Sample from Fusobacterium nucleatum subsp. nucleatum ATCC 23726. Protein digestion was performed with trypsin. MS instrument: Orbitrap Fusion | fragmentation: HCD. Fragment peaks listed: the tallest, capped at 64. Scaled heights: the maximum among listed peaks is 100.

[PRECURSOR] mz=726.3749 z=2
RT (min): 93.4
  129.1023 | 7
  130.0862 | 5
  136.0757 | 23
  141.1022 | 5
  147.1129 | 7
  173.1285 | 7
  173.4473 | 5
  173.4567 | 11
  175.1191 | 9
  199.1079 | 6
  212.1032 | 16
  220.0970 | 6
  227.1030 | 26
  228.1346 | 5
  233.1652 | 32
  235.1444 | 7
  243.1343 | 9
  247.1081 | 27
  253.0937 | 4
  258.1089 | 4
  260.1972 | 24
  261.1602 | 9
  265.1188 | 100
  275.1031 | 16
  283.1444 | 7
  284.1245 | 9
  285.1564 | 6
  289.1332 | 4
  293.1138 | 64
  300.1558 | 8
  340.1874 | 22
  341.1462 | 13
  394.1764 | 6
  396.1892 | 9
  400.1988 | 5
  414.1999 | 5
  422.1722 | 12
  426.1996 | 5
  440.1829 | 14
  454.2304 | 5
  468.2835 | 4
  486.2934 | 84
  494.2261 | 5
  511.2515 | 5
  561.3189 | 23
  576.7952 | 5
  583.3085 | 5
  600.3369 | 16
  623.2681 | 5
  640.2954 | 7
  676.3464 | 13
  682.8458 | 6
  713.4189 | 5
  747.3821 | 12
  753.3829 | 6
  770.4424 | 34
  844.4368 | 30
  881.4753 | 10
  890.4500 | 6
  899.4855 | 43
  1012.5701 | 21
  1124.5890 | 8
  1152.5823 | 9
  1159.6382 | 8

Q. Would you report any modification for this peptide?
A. No, none.

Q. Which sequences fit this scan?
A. EYFIEGLNPEIK
Posterior probability: 0.99

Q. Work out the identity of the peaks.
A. 147.1129 -> y1, 260.1972 -> y2, 486.2934 -> y4, 600.3369 -> y5, 713.4189 -> y6, 770.4424 -> y7, 899.4855 -> y8, 1012.5701 -> y9, 1159.6382 -> y10, 293.1138 -> b2, 440.1829 -> b3, 129.1023 -> y1-H2O, 130.0862 -> y1-NH3, 468.2835 -> y4-H2O, 583.3085 -> y5-NH3, 881.4753 -> y8-H2O, 275.1031 -> b2-H2O, 422.1722 -> b3-H2O, 265.1188 -> a2, 199.1079 -> internal-PE-CO, 212.1032 -> internal-NP, 227.1030 -> internal-PE, 228.1346 -> internal-LN, 233.1652 -> internal-FI-CO, 243.1343 -> internal-IE, 261.1602 -> internal-FI, 285.1564 -> internal-GLN, 300.1558 -> internal-IEG, 340.1874 -> internal-PEI, 341.1462 -> internal-NPE, 414.1999 -> internal-EGLN, 454.2304 -> internal-LNPE, 136.0757 -> immonium Y